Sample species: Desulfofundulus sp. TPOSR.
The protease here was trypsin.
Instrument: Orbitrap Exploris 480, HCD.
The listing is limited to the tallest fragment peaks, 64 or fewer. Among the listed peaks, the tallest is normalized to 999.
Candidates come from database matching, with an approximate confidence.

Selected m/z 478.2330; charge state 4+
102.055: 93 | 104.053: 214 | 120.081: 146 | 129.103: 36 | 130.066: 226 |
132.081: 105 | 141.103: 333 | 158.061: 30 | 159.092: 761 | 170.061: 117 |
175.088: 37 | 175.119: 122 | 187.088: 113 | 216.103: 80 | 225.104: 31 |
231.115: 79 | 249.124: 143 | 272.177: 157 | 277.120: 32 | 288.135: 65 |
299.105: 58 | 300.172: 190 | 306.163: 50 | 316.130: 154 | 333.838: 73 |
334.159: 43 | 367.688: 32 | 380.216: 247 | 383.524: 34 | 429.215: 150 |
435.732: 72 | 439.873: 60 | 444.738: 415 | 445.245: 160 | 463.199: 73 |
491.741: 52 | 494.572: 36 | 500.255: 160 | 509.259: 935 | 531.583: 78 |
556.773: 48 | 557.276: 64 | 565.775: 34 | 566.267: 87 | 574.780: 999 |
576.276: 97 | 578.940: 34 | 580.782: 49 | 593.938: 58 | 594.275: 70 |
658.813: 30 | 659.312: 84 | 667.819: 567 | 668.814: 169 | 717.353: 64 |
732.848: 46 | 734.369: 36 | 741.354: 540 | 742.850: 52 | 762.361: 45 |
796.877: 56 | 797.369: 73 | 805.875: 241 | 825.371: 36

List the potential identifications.
  IWEFWMEEGKNRER	0.99

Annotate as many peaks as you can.
y1 at 175.119, y6(2+) at 380.216, y7(2+) at 444.738, y8(2+) at 509.259, y9(2+) at 574.780, y9(3+) at 383.524, y10(2+) at 667.819, y11(2+) at 741.354, y11(3+) at 494.572, y12(2+) at 805.875, b2 at 300.172, b3 at 429.215, b5 at 762.361, b10(2+) at 668.814, y4-NH3 at 557.276, y7-H2O(2+) at 435.732, y8-H2O(2+) at 500.255, y9-H2O(2+) at 565.775, y9-NH3(2+) at 566.267, y10-H2O(2+) at 658.813, y10-NH3(2+) at 659.312, y11-NH3(2+) at 732.848, y12-H2O(2+) at 796.877, y12-NH3(2+) at 797.369, a2 at 272.177, a5 at 734.369, int. EF-CO at 249.124, int. EF at 277.120, int. WE-CO at 288.135, int. FW-CO at 306.163, int. WE at 316.130, int. FW at 334.159, int. WEF at 463.199, immonium E at 102.055, immonium M at 104.053, immonium F at 120.081, immonium W at 159.092

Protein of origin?
Dissimilatory-type sulfite reductase subunit alpha (dsrA, A0A6N7IRH1, Desulfofundulus thermobenzoicus), residues 400 to 413; number of other genes with the same peptide: 1.